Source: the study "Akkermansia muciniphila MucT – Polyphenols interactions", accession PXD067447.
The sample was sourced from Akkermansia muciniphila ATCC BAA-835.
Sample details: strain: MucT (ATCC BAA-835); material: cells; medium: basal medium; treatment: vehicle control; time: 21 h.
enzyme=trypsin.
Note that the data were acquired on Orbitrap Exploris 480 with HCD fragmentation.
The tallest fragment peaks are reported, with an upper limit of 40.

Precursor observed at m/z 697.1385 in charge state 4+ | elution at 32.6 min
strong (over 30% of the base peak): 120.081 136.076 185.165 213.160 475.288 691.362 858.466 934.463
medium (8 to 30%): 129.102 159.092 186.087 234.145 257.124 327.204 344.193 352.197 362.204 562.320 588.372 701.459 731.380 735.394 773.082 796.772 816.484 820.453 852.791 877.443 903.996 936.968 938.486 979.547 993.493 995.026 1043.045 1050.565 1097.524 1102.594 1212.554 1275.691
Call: VINAAISKLNSAGRDPGAAYDLLIQSK (99%)
Mods: none
Precursor mass error: +4.1 ppm
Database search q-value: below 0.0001
Protein match: Uncharacterized protein (Amuc_1910, B2UNK8)
Location: 50-76
Species: Akkermansia muciniphila
Order not shown by the fragments: V1-I2, S7-K8, N10-D15, P16-A19, S26-K27
Peaks accounted for: y(1)-H2O+ (129.102); immonium Y (136.076); a(2)+ (185.165); int(NA) (186.087); b(2)+ (213.160); y(2)+ (234.145); int(NAA) (257.124); b(3)+ (327.204); y(3)-H2O+ (344.193); y(3)+ (362.204); y(4)+ (475.288); y(5)+ (588.372); y(6)+ (701.459); y(21)+++ (735.394); y(22)+++ (773.082); y(23)+++ (796.772); y(7)+ (816.484); y(24)+++ (820.453); y(25)+++ (858.466); b(19)++ (903.996); y(18)++ (938.486); y(8)+ (979.547); y(19)++ (995.026); b(21)++ (1043.045); y(21)++ (1102.594); y(12)+ (1275.691)
Another precursor seems to contribute: FNKQNVFDYGWESASLGK [z=3] - y(6)+ (562.320); y(7)+ (691.362); b(6)+ (731.380); y(8)+ (877.443); y(9)+ (934.463); y(10)+ (1097.524); y(11)+ (1212.554)